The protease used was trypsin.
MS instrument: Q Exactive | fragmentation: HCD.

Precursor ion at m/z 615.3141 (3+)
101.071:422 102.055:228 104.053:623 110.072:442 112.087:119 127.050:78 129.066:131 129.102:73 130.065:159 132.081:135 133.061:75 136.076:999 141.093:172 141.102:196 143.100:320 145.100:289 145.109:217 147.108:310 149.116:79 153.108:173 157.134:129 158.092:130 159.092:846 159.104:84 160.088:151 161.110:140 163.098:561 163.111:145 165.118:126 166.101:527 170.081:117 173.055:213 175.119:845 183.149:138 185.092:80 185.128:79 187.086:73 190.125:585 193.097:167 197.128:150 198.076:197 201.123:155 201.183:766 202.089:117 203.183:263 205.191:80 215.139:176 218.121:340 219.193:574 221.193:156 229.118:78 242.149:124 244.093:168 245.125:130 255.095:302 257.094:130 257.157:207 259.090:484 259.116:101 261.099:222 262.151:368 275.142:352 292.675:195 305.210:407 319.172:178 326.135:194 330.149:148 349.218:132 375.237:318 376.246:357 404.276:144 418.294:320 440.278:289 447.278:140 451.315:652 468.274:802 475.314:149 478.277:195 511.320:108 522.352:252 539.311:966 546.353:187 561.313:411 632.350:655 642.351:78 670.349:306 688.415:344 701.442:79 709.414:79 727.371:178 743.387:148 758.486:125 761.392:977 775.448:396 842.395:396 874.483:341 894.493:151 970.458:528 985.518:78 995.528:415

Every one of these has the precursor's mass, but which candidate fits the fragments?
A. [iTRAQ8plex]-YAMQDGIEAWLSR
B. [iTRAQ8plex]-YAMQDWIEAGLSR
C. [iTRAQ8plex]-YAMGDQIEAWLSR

Option C. b and y ions matched: 11 for A, 6 for B and 13 for C.

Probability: 0.99
Fragment ions:
immonium Y: 136.076
y6: 761.392
b2: 539.311
immonium W: 159.092
y1: 175.119
b1: 468.274
y5: 632.350
immonium M: 104.053
b6: 970.458
immonium Q: 101.071
y4: 561.313
tag ion: 305.210
b5: 842.395
y2: 262.151
y7: 874.483
y3: 375.237
b3: 670.349
a1: 440.278
immonium E: 102.055
b4: 727.371
y6-H2O: 743.387
y1-NH3: 158.092
y2-NH3: 245.125
immonium R-NH3: 112.087
a2: 511.320
a3: 642.351
y8-NH3: 985.518